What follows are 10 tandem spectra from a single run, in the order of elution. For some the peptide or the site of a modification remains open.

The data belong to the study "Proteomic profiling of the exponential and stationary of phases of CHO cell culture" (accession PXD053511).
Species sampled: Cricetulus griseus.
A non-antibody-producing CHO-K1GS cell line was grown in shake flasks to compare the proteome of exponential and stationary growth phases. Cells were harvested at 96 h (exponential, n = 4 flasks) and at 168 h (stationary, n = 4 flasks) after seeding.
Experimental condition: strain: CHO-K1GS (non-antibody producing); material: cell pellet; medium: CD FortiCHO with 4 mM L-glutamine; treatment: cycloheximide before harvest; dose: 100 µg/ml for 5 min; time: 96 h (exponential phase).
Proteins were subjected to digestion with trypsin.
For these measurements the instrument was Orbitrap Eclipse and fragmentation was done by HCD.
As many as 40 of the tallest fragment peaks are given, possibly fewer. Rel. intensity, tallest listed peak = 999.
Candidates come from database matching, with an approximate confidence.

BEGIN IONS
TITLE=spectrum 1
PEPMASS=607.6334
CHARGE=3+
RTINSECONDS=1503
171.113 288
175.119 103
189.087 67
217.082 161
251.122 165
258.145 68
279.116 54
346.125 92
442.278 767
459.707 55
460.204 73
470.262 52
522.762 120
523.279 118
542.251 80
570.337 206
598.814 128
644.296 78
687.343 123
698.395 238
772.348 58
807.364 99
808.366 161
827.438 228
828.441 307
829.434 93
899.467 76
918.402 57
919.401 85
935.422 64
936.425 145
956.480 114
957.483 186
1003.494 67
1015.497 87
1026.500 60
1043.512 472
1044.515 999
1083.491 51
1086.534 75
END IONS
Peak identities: y8 = 1003.494 | b6 = 687.343
Proposed peptide: SRLDQSMEENQDLKK
Certainty: uncertain
Observed mass: 1819.878 Da
Probable second peptide in the scan: AVSEEQQPGLR (2+, m/z 607.31): b2 = 171.113 | y1 = 175.119 | b3 = 258.145 | y4 = 442.278 | y5 = 570.337 | y6 = 698.395 | b7 = 772.348 | y7 = 827.438 | y8 = 956.480 | y9 = 1043.512

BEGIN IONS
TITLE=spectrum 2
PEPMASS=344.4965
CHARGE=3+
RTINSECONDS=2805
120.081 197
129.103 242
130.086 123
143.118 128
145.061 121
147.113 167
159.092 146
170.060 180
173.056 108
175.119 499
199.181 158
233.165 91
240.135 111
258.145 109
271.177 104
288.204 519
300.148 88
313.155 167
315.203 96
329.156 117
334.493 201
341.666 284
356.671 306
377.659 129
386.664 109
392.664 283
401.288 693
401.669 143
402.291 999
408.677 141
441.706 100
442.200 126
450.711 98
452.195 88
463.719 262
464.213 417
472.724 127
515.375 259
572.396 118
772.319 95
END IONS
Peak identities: y1 +K = 147.113 | y7 2+ = 452.195 | b2 +KE = 258.145 | y1-H2O = 129.103 | y1-NH3 = 130.086 | y3-H2O 2+ = 159.092 | b2-H2O = 240.135
Proposed peptide: KEM[Oxidation]YETSK
Certainty: probable
Chemical formula: C43H70N10O17S
Monoisotopic mass: 1030.4641 Da
Error: +3.4 ppm
Cleavages seen: 3 of 7
Protein: Uncharacterized protein (I79_002671, G3GY18)
Residues: 35-42
Protein's organism: Cricetulus griseus
Observed mass: 1030.468 Da

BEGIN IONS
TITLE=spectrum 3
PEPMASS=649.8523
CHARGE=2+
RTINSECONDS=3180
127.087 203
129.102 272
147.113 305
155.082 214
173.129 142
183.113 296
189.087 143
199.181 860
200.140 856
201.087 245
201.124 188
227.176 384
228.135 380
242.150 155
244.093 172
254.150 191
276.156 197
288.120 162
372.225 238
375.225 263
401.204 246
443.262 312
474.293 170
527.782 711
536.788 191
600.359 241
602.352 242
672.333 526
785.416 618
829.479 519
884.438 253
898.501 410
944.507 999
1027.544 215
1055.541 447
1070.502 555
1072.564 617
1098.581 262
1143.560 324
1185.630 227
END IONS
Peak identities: y1 +K = 147.113 | y5 = 443.262 | y7 +ND = 672.333 | y8 +L = 785.416 | y9 +L = 898.501 | y10 +E = 1027.544 | y11 +A = 1098.581 | b2 +LS = 201.124 | b4 +AE = 401.204 | y1-H2O = 129.102 | y2-H2O = 200.140 | b2-H2O = 183.113 | b3-H2O = 254.150 | a2 = 173.129 | internal SAE = 288.120
Proposed peptide: LSAELLNDGPAAK
Certainty: secure
Chemical formula: C56H95N15O20
Monoisotopic mass: 1297.6878 Da
Error: +1.7 ppm
Cleavages seen: 7 of 12
Observed mass: 1297.690 Da
Probable second peptide in the scan: ILQDGGLQVVEK (2+, m/z 649.87): b2 = 227.176 | y2 = 276.156 | y3 = 375.225 | y4 = 474.293 | y5 = 602.352 | y8 = 829.479 | y9 = 944.507 | y10 = 1072.564

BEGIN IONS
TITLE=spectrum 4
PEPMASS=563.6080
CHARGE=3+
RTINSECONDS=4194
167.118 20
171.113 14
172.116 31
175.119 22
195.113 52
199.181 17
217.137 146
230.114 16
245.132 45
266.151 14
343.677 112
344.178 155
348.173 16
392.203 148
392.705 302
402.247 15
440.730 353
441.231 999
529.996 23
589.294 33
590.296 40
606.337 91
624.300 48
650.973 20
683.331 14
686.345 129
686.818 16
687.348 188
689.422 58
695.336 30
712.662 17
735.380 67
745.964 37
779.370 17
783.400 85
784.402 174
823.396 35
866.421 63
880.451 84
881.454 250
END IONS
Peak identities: y1 +R = 175.119 | y3 +LN = 402.247 | y5 +GF = 606.337 | y6 +E = 735.380 | y7 +M = 866.421 | b2 +TQ = 230.114 | b6 = 624.300 | b7 +A = 695.336 | b8 +Q = 823.396
Proposed peptide: TQEPPAAQMEGFLNR
Certainty: probable
Chemical formula: C72H113N21O24S
Monoisotopic mass: 1687.7988 Da
Error: +2.0 ppm
Cleavages seen: 8 of 14
Observed mass: 1687.802 Da

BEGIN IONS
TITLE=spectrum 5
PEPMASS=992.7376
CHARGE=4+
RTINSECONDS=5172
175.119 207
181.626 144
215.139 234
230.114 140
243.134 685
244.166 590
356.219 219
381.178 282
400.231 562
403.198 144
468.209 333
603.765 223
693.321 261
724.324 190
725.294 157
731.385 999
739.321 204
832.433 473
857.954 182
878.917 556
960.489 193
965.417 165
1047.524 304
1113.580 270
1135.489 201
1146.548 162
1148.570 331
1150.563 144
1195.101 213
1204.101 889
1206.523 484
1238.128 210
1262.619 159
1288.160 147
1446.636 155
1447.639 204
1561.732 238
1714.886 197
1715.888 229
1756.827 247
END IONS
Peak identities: y1 +R = 175.119 | y3 +PQ = 400.231 | y6 +PSF = 731.385 | y7 +T = 832.433 | y8 +Q = 960.489 | y9 +S = 1047.524 | y10 +T = 1148.570 | y15 = 1714.886 | y22 2+ = 1204.101 | b2 +EL = 243.134 | b3 +I = 356.219 | b15 = 1561.732 | y22-H2O 2+ = 1195.101 | a2 = 215.139 | internal QT = 230.114 | internal PGPE = 381.178 | internal PGSPE = 468.209 | y15 13C = 1715.888
Proposed peptide: ELIPGSPEPC[Carbamidomethyl]PGQQAPGPEPSQPVQELTSQTPSFPQR
Certainty: probable
Chemical formula: C172H267N47O59S
Monoisotopic mass: 3966.9058 Da
Error: +3.9 ppm
Cleavages seen: 11 of 36
Protein: Coiled-coil domain-containing protein 86 (Ccdc86, G3IE01)
Residues: 130-166
Protein's organism: Cricetulus griseus
Observed mass: 3966.921 Da

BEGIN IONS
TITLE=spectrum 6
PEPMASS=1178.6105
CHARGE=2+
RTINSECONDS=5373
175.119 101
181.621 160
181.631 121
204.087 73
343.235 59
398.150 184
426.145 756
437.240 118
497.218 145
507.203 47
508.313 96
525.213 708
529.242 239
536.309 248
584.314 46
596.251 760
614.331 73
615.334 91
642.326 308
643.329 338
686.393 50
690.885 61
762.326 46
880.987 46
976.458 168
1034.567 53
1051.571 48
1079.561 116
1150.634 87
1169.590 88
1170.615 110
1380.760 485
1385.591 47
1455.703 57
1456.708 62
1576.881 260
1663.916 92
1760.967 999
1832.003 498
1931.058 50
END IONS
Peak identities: y1 +R = 175.119 | y6 = 686.393 | y11 = 1170.615 | y13 +PL = 1380.760 | y13 2+ = 690.885 | y15 +PV = 1576.881 | y16 +S = 1663.916 | y17 +P = 1760.967 | y17 2+ = 880.987 | y18 +A = 1832.003 | y19 +V = 1931.058 | y20 2+ +H = 1034.567 | b3 +[Acetyl]-MDH = 426.145 | b4 +V = 525.213 | b5 +A = 596.251 | b9 = 976.458 | b4-H2O = 507.203 | b7-H2O = 762.326 | a3 = 398.150 | a4 = 497.218
Proposed peptide: [Acetyl]-MDHVAPSPVPLGQAEVAQALQR
Certainty: probable
Chemical formula: C102H166N30O32S
Monoisotopic mass: 2355.2005 Da
Error: +2.5 ppm
Cleavages seen: 10 of 21
Protein: THO complex subunit 6 homolog (Thoc6, G3I021)
Residues: 1-22
Protein's organism: Cricetulus griseus
Observed mass: 2355.206 Da

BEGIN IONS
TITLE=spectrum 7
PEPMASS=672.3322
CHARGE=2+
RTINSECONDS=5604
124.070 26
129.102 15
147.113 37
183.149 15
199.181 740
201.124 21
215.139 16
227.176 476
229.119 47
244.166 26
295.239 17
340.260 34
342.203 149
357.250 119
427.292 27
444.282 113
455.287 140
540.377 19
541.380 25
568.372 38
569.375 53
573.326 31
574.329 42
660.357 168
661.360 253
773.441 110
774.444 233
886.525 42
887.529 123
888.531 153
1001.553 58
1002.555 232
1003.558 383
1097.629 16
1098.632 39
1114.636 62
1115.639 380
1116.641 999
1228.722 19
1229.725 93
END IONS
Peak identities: y1 +K = 147.113 | y2 +P = 244.166 | y1-H2O = 129.102 | a2 = 215.139
Proposed peptide: ELGDYFIFDPK
Certainty: uncertain
Observed mass: 1342.650 Da
Probable second peptide in the scan: IILDLISESPIK (2+, m/z 670.91): b2 = 227.176 | b3 = 340.260 | y3 = 357.250 | y4 = 444.282 | b4 = 455.287 | b5 = 568.372 | y5 = 573.326 | y6 = 660.357 | y7 = 773.441 | y8 = 886.525 | y9 = 1001.553 | y10 = 1114.636

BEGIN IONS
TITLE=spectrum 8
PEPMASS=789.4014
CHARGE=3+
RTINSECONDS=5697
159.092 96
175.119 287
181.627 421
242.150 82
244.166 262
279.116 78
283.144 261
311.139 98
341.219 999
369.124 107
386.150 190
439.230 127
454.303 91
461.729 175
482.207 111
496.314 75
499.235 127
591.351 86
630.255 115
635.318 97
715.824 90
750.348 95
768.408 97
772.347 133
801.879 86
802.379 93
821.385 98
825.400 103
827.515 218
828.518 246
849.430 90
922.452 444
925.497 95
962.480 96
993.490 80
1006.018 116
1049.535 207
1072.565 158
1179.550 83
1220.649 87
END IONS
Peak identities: y2 +PK = 244.166 | y3 +P = 341.219 | y4 +L = 454.303 | y8 = 925.497 | y9 +F = 1072.565 | b2 +YF = 311.139 | b9 = 962.480 | a2 = 283.144 | internal PAGNV = 439.230
Proposed peptide: YFPAGNVVNQGFFEENVLPPK
Certainty: probable
Chemical formula: C112H160N26O31
Monoisotopic mass: 2365.1743 Da
Error: +3.4 ppm
Cleavages seen: 7 of 20
Observed mass: 2365.182 Da
Probable second peptide in the scan: LLQQFTAC[Carbamidomethyl]LLDAAPPEEPEPK (3+, m/z 789.74): y7 = 825.400 | y8 = 922.452 | y9 = 993.490 | y11 = 1179.550

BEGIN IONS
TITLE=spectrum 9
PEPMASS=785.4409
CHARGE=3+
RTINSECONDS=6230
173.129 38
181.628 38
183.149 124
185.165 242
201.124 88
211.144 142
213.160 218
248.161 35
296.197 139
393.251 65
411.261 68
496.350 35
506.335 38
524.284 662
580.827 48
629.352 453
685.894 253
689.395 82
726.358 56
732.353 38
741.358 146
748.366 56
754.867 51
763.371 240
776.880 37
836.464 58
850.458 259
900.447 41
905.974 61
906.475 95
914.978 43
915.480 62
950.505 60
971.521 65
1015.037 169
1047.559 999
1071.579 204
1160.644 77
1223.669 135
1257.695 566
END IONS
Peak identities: y2 +TK = 248.161 | y8 = 900.447 | y11 +PLI = 1223.669 | y15 2+ = 850.458 | y16 2+ +E = 914.978 | y17 2+ +L = 971.521 | y18 2+ +S = 1015.037 | y19 2+ +L = 1071.579 | b2 +LV = 213.160 | y4-H2O = 524.284 | y16-H2O 2+ = 905.974 | a2 = 185.165 | y16-H2O 2+ 13C = 906.475 | y16 2+ 13C = 915.480
Proposed peptide: LVLSLEPLEHPLISSPSFFTK
Certainty: probable
Chemical formula: C112H176N24O31
Monoisotopic mass: 2353.2933 Da
Error: +3.2 ppm
Cleavages seen: 8 of 20
Observed mass: 2353.301 Da
Probable second peptide in the scan: ISLPLPNFSSLNLR (2+, m/z 785.95): b2 = 201.124 | b4 = 411.261 | y6 = 689.395 | y7 = 836.464 | y8 = 950.505 | y9 = 1047.559 | y10 = 1160.644 | y11 = 1257.695

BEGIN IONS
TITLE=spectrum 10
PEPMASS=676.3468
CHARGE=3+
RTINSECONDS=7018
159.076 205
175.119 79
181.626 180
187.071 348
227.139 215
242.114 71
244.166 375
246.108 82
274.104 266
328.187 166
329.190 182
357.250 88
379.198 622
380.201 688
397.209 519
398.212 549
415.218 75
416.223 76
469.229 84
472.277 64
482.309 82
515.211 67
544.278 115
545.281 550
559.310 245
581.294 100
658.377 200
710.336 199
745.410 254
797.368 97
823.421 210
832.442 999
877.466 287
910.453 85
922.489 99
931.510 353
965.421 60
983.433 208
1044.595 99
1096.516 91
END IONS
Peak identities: y2 +PK = 244.166 | y3 +L = 357.250 | y4 +D = 472.277 | y5 +S = 559.310 | y6 +V = 658.377 | y7 +S = 745.410 | y8 +S = 832.442 | y9 +V = 931.510 | y10 +L = 1044.595 | y17 2+ = 877.466 | b2 +DA = 187.071 | b3 +S = 274.104 | b6 +PGS = 515.211 | b10 = 983.433 | b11 +L = 1096.516 | y2-NH3 = 227.139 | b10-H2O = 965.421 | a2 = 159.076 | a3 = 246.108 | internal SPG = 242.114 | internal VSDL = 415.218 | internal PLEE = 469.229 | internal PGSPLE = 581.294
Proposed peptide: DASPGSPLEELVSSVSDLPK
Certainty: secure
Chemical formula: C87H143N21O34
Monoisotopic mass: 2026.0106 Da
Error: +3.9 ppm
Cleavages seen: 12 of 19
Observed mass: 2026.019 Da